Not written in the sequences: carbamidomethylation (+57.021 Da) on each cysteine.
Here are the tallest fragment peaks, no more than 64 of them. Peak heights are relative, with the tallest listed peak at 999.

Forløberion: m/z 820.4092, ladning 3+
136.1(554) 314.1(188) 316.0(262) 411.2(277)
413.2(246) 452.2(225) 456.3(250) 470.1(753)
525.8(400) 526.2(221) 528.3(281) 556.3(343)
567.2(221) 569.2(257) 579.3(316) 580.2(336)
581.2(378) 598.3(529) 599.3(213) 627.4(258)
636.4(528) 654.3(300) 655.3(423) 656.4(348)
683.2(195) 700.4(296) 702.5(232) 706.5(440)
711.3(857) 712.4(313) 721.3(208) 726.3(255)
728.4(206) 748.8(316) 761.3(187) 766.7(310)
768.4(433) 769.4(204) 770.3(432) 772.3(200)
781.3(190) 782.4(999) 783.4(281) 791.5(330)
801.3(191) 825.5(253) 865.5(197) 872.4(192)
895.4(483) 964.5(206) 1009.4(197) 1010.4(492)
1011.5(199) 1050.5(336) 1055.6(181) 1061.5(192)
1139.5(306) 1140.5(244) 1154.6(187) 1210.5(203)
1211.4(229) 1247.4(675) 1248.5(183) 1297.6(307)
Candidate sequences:
- NKDVVVLGSSYSAEDIALQCYK (99%)
Modifications: only the fixed ones
Chemical formula: C107H171N27O37S
Theoretical neutral mass: 2458.2050 Da
Error: +0.3 ppm
Intensity explained: 48%
Protein match: Trimethylamine monooxygenase (Tery_0516, Q118V5)
Location: 194-215
Precursor neutral mass: 2458.206 Da
Residues the ladder does not order: N1-V5, S9-Y11, C20-K22
Annotated peaks:
136.1	imm. Y
413.2	b(8)²⁺
452.2	y(3)-H2O
470.1	y(3)
528.3	a(5)
556.3	b(5)
580.2	y(4)-H2O
598.3	y(4)
599.3	y(4) 13C
627.4	a(6)
655.3	b(6)
711.3	y(5)
712.4	y(5) 13C
768.4	b(7)
769.4	b(7) 13C
782.4	y(6)
783.4	y(6) 13C
825.5	b(8)
895.4	y(7)
1010.4	y(8)
1011.5	y(8) 13C
1139.5	y(9)
1140.5	y(9) 13C
1210.5	y(10)
1297.6	y(11)

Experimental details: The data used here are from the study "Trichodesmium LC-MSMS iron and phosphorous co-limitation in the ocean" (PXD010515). Sample: Trichodesmium erythraeum IMS101. Sample conditions: strain: IMS101. For digestion, trypsin was used. Instrument used: Orbitrap Fusion. Fragments were measured at unit resolution, so match them within 0.5 m/z.